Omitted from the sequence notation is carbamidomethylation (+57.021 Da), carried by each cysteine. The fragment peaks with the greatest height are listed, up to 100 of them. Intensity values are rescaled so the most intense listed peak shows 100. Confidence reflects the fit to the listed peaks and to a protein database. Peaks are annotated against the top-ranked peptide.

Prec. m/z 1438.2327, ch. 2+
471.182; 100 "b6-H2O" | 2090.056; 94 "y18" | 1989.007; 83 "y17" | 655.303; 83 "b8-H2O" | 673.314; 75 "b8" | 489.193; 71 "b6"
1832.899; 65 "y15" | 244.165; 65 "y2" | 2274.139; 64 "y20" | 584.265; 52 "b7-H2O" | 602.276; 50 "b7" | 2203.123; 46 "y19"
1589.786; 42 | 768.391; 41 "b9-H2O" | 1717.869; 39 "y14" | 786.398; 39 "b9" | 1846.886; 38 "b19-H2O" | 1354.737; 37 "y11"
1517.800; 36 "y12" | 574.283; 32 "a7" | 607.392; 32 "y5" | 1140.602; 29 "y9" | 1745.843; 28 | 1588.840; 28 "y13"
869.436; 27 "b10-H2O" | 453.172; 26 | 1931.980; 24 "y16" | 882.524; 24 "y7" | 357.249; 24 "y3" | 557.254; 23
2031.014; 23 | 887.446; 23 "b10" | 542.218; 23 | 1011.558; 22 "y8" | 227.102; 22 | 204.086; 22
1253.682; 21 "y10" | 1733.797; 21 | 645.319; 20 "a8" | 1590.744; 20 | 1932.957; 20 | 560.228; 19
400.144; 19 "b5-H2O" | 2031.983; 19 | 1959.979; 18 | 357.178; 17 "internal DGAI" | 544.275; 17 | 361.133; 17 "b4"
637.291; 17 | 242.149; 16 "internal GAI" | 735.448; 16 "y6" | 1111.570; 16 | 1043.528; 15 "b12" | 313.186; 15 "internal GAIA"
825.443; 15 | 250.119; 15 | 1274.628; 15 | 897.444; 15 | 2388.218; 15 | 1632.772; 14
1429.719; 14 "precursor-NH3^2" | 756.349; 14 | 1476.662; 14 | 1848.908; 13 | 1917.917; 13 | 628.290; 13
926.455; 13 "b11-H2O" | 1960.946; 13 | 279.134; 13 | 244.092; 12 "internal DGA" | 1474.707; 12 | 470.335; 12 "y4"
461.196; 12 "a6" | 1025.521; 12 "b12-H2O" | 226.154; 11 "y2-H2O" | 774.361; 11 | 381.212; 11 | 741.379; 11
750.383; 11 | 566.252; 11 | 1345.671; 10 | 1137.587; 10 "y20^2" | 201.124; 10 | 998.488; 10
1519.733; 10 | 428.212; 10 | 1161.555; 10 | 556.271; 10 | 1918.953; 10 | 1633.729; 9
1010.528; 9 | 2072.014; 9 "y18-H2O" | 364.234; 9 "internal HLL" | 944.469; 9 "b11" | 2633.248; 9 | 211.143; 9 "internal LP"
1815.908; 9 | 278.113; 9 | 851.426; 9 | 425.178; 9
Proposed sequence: SGTDGAIALTGVDEAYTLEEFQHLLPK
ID confidence: 99%
PTMs: none; Chemical formula: C128H199N31O44; Monoisotopic mass: 2874.4287 Da; Explained intensity: 68%; Taxon: Homo sapiens; Precursor neutral mass: 2874.451 Da; Order not fixed by the main ion series: S1-D4, G5-A6, P26-K27

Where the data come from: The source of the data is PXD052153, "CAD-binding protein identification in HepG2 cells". Organism: Homo sapiens. Sample conditions: strain: HepG2; material: cell lysate; genotype: stable expression of FLAG-tagged CAD; treatment: pull-down with bait FLAG-CAD; extract: anti-FLAG M2 affinity purification, on-bead tryptic digest. Digestion was done with trypsin. The peptide ions were fragmented by HCD; the mass spectrometer was Q Exactive.